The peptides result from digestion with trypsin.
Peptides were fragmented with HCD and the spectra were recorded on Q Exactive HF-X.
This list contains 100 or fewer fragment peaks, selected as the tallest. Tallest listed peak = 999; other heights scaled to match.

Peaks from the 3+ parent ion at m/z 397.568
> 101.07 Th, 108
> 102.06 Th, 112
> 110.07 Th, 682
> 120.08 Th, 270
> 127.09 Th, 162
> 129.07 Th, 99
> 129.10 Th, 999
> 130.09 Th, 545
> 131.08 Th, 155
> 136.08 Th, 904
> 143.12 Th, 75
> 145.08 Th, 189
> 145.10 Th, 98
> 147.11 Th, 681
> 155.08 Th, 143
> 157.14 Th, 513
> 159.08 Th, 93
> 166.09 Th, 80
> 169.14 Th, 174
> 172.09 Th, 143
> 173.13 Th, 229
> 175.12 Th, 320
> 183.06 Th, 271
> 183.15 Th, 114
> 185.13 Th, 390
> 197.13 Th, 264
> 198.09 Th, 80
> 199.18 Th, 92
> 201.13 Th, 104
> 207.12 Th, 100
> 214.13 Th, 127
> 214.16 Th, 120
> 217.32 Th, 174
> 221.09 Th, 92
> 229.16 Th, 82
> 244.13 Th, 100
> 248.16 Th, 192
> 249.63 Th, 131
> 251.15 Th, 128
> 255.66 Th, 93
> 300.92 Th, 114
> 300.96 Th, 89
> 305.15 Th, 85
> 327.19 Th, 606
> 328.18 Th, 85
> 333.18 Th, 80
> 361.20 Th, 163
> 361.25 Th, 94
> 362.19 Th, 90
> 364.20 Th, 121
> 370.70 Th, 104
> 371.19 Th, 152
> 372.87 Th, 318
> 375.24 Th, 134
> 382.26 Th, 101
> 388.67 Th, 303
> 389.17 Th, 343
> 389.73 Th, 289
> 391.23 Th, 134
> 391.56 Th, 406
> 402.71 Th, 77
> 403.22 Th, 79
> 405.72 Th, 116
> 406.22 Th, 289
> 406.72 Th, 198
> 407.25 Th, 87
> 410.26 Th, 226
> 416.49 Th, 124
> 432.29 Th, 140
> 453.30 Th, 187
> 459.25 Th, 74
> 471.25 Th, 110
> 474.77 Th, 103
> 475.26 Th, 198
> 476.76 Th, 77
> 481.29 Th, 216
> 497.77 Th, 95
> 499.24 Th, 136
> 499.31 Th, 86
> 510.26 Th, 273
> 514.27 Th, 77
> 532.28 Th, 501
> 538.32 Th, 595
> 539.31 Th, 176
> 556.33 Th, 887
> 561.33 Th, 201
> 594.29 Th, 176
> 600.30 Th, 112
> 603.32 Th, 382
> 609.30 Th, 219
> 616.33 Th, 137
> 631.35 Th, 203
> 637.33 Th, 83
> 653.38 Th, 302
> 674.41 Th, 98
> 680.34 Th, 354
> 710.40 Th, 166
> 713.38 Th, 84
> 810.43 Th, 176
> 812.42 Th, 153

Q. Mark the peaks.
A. 229.16 is y2, 499.31 is y4, 556.33 is y5, 653.38 is y6, 327.19 is y6++, 710.40 is y7, 391.23 is y8++, 214.13 is b2, 410.26 is b4, 481.29 is b5, 538.32 is b6, 382.26 is a4, 453.30 is a5, 391.56 is precursor-H2O+++

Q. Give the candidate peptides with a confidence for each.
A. {"GRPVAGPGNRPL": 0.99}

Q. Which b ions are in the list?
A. b2, b4, b5 and b6.

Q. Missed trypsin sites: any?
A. No site was missed.